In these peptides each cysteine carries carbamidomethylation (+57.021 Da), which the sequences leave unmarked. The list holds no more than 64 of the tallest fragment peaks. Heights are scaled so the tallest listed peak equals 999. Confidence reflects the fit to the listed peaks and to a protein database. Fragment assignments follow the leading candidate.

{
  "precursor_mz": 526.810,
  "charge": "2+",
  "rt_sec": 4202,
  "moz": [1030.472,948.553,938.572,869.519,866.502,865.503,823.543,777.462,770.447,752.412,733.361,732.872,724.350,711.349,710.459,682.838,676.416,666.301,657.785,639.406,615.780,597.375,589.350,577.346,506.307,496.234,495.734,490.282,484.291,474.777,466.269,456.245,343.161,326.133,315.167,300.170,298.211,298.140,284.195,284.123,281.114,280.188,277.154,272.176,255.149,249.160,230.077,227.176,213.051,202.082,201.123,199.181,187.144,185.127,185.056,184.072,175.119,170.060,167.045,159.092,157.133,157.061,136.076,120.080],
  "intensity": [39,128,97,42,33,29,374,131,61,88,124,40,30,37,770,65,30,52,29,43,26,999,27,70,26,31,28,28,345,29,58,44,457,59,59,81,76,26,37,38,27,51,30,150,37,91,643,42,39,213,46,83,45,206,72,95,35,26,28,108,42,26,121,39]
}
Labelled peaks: 185.13 y1 +R(+10.01) | 298.21 y2 +I | 484.29 y3 +W | 597.38 y4 +I | 710.46 y5 +I | 823.54 y6 +L | 938.57 y7 +D | 230.08 b2 +ND | 343.16 b3 +L | 456.25 b4 +I | 213.05 b2-NH3 | 326.13 b3-NH3 | 202.08 a2 | 315.17 a3 | 199.18 int LI-CO | 227.18 int LI | 272.18 int IW-CO | 300.17 int IW | 159.09 Imm-W
Possible identities:
1. NDLIIWIR(+10.01): 0.99
Modified residues: a heavy SILAC label on R8
Molecular formula: C43[13C]6H79N9[15N]4O12
Intensity explained: 68%
Bond coverage: 7 of 7
Protein: DNA excision repair protein ERCC-6-like (ERCC6L, Q2NKX8)
Protein positions: 365-372
Neutral mass: 1051.605 Da
Residues the ladder does not order: none

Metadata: The origin of the sample is Homo sapiens. The study asks how the E3 ligase adaptor ASB11 controls purinosome formation through ubiquitination of the purine synthesis enzyme PAICS. Cells overexpressing ASB11 (heavy SILAC) or an empty vector (light SILAC) were treated with MG132 and mixed, and ubiquitinated peptides were enriched to map ASB11 substrates. Sample details: material: kidney cells; treatment: proteasome inhibitor MG132; dose: 1 mM; time: 16 hours; medium: SILAC DMEM with 10% dialyzed fetal bovine serum; extract: K-ε-GG ubiquitin remnant peptide enrichment; method: SILAC (heavy Arg10/Lys6 vs light), Orbitrap Elite; silac mix: ASB11 overexpression (heavy) vs empty vector (light). Proteins were proteolysed with trypsin. Fragmentation was done with HCD.